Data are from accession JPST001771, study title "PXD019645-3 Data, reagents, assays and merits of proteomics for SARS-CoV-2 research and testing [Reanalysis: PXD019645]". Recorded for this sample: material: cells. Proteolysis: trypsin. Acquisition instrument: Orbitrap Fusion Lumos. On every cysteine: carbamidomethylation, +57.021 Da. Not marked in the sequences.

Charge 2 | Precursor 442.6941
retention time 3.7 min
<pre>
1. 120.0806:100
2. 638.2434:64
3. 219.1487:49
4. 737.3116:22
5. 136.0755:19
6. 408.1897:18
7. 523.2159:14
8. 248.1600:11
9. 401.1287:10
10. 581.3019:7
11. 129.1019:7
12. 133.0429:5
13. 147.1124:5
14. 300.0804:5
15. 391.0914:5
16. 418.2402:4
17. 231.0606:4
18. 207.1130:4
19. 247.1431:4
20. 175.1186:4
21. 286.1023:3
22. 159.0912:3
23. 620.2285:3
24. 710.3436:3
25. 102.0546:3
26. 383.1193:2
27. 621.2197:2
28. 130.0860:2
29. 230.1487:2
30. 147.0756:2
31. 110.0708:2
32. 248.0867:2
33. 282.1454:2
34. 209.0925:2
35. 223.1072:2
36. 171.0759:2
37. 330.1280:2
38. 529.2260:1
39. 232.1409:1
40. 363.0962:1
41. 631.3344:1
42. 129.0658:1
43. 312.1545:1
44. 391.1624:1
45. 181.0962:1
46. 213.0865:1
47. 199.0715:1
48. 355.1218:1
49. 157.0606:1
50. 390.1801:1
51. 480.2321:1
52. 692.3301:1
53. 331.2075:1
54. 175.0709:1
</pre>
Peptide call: FVDDCTK
Probability: 99%
Formula: C37H57N9O14S
Theoretical neutral mass: 883.3746 Da
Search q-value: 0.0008
Observed mass: 883.374 Da
Interpreted peaks:
* 120.08 = imm(F)
* 129.10 = y1-H2O
* 130.09 = y1-NH3
* 133.04 = imm(C(cam))
* 147.11 = y1
* 219.15 = a2
* 230.15 = y2-H2O
* 231.06 = int DD
* 247.14 = b2
* 248.16 = y2
* 330.13 = int VDD
* 390.18 = y3-H2O
* 391.09 = int DDC
* 391.16 = y3-NH3
* 408.19 = y3
* 523.22 = y4
* 620.23 = y5-H2O
* 621.22 = y5-NH3
* 638.24 = y5
* 737.31 = y6